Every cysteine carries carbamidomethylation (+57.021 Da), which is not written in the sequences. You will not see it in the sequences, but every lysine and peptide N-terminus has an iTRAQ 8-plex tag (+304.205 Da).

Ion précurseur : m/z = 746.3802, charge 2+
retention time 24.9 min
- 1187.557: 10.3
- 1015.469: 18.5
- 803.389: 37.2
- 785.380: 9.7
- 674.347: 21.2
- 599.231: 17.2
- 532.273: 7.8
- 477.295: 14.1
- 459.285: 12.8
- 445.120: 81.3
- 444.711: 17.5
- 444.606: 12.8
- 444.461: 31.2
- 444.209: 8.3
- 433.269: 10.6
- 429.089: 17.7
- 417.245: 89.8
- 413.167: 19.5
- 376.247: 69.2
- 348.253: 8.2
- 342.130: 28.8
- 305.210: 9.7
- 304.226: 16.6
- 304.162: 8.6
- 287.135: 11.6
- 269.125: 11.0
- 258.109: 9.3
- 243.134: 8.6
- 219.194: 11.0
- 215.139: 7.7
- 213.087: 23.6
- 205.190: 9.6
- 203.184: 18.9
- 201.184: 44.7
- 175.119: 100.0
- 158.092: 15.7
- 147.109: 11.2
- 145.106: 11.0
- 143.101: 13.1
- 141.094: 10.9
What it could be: {"ATPDEAADLER": "99%"}
Elemental formula: C55[13C]7H102N17[15N]O24 | Mass error: -4.1 ppm | Matched intensity: 61% | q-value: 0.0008 | Measured neutral mass: 1490.746 Da | Order taken from the database: P3-D4
Explained peaks: 158.092 y(1)-NH3, 175.119 y(1), 213.087 internal PD, 215.139 internal LE-CO, 243.134 internal LE, 258.109 internal AAD, 287.135 y(2)-NH3, 304.162 y(2), 305.210 whole tag, 342.130 internal PDE, 348.253 a(1), 376.247 b(1), 413.167 internal PDEA, 417.245 y(3), 459.285 b(2)-H2O, 477.295 b(2), 532.273 y(4), 599.231 internal PDEAAD, 674.347 y(6), 785.380 y(7)-H2O, 803.389 y(7), 1015.469 y(9)

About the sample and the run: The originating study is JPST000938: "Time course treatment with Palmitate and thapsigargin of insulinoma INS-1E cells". The biological material was derived from Rattus rattus. Experimental condition: material: INS-1E insulinoma cells; strain: INS-1E. The proteins had been digested by trypsin. The instrument was LTQ Orbitrap Velos, and the fragmentation method was HCD.